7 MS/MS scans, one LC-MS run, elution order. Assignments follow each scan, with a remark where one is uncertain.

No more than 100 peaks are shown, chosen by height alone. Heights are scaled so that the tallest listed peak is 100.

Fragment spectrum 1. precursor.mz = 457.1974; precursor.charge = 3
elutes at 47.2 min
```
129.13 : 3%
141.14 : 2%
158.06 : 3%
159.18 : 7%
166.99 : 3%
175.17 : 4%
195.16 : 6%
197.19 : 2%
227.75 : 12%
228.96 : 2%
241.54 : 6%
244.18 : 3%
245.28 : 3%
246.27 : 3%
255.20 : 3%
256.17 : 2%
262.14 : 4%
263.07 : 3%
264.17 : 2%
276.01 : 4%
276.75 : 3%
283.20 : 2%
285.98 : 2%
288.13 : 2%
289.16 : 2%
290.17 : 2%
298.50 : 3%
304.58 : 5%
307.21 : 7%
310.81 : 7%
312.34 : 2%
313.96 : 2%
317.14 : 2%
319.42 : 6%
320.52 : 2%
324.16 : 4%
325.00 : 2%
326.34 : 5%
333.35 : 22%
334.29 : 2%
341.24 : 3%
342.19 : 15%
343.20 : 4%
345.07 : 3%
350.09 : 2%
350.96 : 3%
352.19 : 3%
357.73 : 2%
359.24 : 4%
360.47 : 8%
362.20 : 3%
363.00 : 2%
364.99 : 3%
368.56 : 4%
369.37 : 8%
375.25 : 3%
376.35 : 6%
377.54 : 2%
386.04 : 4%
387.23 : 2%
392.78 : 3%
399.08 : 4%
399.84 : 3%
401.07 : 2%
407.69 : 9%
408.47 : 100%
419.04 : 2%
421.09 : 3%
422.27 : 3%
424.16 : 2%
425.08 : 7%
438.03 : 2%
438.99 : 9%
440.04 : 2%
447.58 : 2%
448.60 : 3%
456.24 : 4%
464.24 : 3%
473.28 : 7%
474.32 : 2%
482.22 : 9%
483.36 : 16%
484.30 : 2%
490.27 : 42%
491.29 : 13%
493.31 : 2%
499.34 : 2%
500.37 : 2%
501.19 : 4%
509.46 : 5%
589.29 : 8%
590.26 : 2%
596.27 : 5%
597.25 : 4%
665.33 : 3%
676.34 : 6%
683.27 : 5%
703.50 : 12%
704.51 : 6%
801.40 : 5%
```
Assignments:
y1 175.17
y4 490.27
y6 676.34
b2 195.16
b3 342.19
b5-H3PO4 482.22
b6-H3PO4 596.27
b7-H3PO4 683.27
y4 13C 491.29
Peptide call: HGFT(+79.97)GNSVNNSR - 75%; alternatively HGFTGNS(+79.97)VNNSR - 25%
The peaks do not settle the modification site.

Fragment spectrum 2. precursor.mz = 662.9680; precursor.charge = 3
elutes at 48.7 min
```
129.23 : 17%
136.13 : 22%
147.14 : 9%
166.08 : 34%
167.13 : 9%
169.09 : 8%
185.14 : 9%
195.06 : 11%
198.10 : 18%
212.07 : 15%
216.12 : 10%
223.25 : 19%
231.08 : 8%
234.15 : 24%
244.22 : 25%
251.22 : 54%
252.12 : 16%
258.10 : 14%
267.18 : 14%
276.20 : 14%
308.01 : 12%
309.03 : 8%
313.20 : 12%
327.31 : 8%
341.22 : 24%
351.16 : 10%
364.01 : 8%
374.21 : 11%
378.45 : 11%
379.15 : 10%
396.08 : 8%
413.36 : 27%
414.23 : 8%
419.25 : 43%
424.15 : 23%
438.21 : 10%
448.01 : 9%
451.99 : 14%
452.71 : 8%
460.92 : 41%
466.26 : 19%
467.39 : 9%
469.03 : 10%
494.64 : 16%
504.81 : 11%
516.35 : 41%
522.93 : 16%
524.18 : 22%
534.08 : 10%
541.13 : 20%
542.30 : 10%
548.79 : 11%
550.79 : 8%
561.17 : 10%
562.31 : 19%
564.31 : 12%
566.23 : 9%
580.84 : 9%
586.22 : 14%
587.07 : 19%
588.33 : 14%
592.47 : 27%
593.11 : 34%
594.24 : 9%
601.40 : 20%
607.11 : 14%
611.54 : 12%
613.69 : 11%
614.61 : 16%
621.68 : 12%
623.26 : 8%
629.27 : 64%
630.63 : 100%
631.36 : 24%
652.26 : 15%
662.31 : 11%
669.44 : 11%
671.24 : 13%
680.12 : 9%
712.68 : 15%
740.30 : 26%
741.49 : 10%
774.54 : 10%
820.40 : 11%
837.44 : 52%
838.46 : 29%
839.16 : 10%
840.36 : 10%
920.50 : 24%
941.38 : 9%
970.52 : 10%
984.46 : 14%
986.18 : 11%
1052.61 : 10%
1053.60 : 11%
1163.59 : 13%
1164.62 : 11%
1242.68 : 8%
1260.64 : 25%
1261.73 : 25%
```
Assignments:
y1 147.14
y2 276.20
y3 413.36
y4 541.13
y5 669.44
y6 740.30
y7 837.44
y7++ 419.25
y11++ 631.36
y12++ 680.12
b2 251.22
b5 466.26
b6 629.27
y8-H3PO4 920.50
y8-H3PO4++ 460.92
y11-H3PO4 1163.59
y12-H3PO4 1260.64
a2 223.25
precursor-H3PO4+++ 630.63
imm. Y 136.13
y3 13C 414.23
y6 13C 741.49
y7 13C 838.46
y11-H3PO4 13C 1164.62
Peptide call: IHGSAYPGGET(+79.97)PAQQHEK - 99%
Mods: phosphorylation on T11
Calculated monoisotopic mass: 1985.8633 Da
Precursor mass error: +9.5 ppm

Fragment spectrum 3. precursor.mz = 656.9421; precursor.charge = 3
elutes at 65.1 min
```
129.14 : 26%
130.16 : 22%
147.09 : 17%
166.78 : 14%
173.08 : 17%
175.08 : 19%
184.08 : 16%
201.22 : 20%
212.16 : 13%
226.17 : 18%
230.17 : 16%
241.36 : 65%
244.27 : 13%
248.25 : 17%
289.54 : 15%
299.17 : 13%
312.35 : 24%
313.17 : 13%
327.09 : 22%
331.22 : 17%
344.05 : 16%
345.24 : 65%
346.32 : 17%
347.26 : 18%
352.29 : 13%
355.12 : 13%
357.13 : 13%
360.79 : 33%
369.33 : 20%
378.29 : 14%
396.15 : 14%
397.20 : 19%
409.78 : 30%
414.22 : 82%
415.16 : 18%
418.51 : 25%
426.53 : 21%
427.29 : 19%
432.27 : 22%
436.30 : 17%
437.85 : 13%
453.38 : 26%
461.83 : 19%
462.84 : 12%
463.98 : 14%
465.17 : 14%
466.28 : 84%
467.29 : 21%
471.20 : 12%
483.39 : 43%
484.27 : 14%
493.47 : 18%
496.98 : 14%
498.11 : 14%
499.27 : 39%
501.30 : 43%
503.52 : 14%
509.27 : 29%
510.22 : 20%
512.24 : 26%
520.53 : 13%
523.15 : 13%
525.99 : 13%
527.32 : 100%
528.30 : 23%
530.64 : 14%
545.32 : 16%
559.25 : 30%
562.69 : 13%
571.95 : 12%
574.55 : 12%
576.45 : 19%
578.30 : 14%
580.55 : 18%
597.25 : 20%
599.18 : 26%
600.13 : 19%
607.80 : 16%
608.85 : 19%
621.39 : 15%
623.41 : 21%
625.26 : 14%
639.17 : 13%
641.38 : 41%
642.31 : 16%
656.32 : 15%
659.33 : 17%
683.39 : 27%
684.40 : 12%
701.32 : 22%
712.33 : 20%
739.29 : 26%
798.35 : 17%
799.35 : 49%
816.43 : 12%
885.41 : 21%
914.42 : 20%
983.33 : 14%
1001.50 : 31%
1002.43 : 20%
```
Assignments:
y1 147.09
y2 248.25
y3 345.24
y4 512.24
y5 599.18
y6 712.33
y7 799.35
y8 914.42
b2 244.27
b3 331.22
b4 432.27
b5 545.32
b6 659.33
y5-H3PO4 501.30
y7-H3PO4 701.32
b2-H2O 226.17
b5-H2O 527.32
b6-H2O 641.38
a1 or y1-H2O 129.14
y4-H3PO4 or b4-H2O 414.22
b6-H2O 13C 642.31
Peptide call: RSSTINNDS(+79.97)DSLSS(+79.97)PTK - 60%; alternatively RSST(+79.97)INNDSDSLS(+79.97)SPTK - 10%; alternatively RSS(+79.97)TINNDSDSLS(+79.97)SPTK - 5%; alternatively RSST(+79.97)INNDSDSLSS(+79.97)PTK - 5%
The peaks do not settle the modification site.

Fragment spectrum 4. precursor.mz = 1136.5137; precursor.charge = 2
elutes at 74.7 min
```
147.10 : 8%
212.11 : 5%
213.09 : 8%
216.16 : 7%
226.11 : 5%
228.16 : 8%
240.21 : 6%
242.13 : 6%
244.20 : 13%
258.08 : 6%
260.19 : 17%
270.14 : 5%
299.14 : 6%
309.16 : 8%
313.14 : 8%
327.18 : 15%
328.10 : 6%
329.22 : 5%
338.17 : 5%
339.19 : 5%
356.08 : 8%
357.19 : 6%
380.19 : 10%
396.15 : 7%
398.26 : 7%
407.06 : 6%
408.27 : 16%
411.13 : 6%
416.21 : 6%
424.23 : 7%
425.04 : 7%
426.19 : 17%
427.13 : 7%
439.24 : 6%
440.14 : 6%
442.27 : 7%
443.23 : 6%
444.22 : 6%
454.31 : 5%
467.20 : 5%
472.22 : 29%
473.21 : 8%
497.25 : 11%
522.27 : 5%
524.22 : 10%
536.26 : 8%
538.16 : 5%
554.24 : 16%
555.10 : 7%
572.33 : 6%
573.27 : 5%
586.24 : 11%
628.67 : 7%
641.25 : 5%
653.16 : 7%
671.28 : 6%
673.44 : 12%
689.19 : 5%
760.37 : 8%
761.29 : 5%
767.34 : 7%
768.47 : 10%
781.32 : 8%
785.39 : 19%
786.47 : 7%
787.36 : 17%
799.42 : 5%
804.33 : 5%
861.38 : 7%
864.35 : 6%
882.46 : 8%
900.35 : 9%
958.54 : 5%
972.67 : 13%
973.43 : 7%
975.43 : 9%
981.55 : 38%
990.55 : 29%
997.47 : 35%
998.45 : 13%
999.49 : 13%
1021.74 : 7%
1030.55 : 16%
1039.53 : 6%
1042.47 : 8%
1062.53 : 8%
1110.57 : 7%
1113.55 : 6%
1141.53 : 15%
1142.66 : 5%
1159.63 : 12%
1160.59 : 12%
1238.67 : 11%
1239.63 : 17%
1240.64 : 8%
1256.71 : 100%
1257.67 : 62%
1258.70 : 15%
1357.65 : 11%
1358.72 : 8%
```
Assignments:
y1 147.10
y2 260.19
y4 472.22
y5 586.24
y6 673.44
y7 760.37
y8 861.38
y9 975.43
y10 1062.53
y11 1159.63
y12 1256.71
y13 1357.65
b3 356.08
b11 1113.55
y2-H2O 242.13
y4-H2O 454.31
y9-NH3 958.54
y11-H2O 1141.53
y12-H2O 1238.67
y12-NH3 1239.63
b3-H3PO4 258.08
b3-H2O 338.17
b4-H2O 425.04
b5-H3PO4 444.22
b5-H2O 524.22
b6-H3PO4 572.33
b6-NH3 653.16
b10-NH3 999.49
y4 13C 473.21
y7 13C 761.29
y12-NH3 13C 1240.64
y12 13C 1257.67
y13 13C 1358.72
Peptide call: S(+79.97)STSVQSSATPPSNTSSNPDIK - 65%; alternatively SS(+79.97)TSVQSSATPPSNTSSNPDIK - 25%; alternatively SST(+79.97)SVQSSATPPSNTSSNPDIK - 5%
The peaks do not settle the modification site.

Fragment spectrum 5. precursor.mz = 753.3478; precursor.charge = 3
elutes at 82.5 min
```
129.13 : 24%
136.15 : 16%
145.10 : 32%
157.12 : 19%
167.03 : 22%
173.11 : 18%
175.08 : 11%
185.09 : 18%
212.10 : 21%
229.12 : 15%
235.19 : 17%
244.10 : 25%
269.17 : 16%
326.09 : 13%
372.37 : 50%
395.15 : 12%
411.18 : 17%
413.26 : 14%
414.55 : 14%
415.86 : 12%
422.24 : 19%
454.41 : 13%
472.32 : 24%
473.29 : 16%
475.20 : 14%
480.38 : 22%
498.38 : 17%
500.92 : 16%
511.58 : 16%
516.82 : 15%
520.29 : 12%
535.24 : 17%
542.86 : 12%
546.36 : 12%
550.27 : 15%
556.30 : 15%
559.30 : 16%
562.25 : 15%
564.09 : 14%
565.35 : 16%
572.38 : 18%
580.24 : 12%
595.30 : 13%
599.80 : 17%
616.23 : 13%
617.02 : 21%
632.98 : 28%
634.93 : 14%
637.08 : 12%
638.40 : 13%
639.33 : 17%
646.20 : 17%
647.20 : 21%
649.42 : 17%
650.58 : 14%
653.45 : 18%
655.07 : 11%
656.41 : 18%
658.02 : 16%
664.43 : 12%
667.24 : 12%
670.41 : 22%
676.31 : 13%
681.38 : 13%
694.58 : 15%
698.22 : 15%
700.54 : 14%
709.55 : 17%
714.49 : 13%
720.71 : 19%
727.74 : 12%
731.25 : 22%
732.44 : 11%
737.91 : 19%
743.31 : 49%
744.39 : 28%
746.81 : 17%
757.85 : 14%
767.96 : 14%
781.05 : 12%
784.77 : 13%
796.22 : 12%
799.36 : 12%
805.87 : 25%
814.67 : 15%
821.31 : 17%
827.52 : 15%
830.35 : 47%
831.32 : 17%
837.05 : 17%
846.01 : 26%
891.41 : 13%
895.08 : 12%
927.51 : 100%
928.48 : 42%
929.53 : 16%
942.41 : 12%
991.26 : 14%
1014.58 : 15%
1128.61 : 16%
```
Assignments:
y1 175.08
y4 472.32
y5 559.30
y6 646.20
y7 743.31
y7++ 372.37
y8 830.35
y9 927.51
y10 1014.58
y11 1128.61
y13++ 670.41
b2 269.17
b5 550.27
b19++ 942.41
b9-H3PO4 821.31
b11-H3PO4++ 516.82
b15-H3PO4++ 709.55
y7 13C 744.39
y8 13C 831.32
y9 13C 928.48
Peptide call: TS(+79.97)PSPTGPNPNNSPSPSSPISR - 40%; alternatively TSPS(+79.97)PTGPNPNNSPSPSSPISR - 35%; alternatively TSPSPT(+79.97)GPNPNNSPSPSSPISR - 15%; alternatively T(+79.97)SPSPTGPNPNNSPSPSSPISR - 5%
The peaks do not settle the modification site.

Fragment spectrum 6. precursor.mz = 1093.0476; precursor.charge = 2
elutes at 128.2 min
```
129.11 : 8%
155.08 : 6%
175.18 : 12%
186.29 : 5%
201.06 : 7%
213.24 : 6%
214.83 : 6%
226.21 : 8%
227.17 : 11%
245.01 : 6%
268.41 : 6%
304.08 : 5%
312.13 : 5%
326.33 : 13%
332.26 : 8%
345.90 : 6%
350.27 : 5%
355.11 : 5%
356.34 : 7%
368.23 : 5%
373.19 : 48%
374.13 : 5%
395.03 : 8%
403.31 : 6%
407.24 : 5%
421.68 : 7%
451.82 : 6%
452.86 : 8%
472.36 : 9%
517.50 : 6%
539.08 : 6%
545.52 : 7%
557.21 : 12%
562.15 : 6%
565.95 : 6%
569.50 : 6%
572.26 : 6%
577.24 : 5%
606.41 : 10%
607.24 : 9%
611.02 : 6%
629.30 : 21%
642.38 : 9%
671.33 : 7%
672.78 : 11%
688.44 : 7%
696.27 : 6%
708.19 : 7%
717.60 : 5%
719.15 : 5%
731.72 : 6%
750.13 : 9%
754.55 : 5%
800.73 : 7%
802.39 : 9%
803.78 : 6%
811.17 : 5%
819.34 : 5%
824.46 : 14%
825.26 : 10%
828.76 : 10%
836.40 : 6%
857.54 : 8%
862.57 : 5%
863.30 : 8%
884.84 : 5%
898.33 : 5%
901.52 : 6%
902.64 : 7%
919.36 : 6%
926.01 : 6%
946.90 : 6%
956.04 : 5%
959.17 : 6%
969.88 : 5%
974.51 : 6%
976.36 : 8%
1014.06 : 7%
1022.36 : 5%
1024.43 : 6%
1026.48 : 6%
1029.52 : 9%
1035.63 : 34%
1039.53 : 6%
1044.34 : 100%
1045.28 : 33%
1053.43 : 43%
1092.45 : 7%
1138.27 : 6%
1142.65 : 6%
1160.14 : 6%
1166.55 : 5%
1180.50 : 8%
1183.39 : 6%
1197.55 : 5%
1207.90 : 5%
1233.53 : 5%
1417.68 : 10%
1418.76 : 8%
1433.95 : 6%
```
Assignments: no assignments
Peptide call: unidentified

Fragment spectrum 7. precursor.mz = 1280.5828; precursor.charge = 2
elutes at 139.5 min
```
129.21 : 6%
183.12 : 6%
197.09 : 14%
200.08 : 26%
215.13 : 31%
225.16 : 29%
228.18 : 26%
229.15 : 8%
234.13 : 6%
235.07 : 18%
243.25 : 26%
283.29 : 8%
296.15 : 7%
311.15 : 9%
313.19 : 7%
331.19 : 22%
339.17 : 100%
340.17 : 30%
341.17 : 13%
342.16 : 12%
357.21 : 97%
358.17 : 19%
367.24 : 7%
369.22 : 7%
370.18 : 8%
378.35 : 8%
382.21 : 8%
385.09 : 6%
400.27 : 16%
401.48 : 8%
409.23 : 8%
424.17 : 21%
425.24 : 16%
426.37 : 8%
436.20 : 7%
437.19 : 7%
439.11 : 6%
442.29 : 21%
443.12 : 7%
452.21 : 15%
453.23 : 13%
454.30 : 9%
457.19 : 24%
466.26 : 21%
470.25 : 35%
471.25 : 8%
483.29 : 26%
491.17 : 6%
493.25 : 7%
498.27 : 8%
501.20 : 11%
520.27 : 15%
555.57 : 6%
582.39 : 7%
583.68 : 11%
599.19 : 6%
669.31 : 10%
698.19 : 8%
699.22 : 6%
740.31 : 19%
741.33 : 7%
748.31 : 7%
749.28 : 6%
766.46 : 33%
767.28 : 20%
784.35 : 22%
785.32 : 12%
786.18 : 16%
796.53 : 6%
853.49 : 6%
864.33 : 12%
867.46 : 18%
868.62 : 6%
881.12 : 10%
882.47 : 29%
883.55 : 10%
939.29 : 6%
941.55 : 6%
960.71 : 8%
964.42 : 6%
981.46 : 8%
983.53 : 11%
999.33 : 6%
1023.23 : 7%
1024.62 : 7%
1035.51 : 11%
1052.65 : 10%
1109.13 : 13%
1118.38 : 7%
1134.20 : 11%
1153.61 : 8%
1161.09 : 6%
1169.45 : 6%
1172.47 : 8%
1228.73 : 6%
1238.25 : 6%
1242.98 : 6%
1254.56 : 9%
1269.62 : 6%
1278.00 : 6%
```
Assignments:
y2 234.13
y3 331.19
y4 498.27
y5 599.19
y6 698.19
y7 785.32
y8 882.47
y9 983.53
y12 1269.62
b2 243.25
b3 357.21
b4 470.25
y1-H2O 129.21
y3-H2O 313.19
y4-H3PO4 400.27
y5-H3PO4 501.20
b2-H2O 225.16
b3-H2O 339.17
b4-H2O 452.21
b10-H2O 1172.47
a2 215.13
a4 442.29
b3 13C 358.17
b4 13C 471.25
y8 13C 883.55
Peptide call: ELNLIDFDDDTTANTPSVTS(+79.97)PSK - 98%
Mods: phosphorylation on S20
Calculated monoisotopic mass: 2559.1265 Da
Precursor mass error: +9.6 ppm

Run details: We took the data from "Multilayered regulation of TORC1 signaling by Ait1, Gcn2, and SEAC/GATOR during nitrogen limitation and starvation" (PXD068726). In terms of species, the sample is from Saccharomyces cerevisiae. Proteins were proteolysed with trypsin. Spectra from Orbitrap Fusion Lumos. Fragment m/z values are accurate only to about 0.5.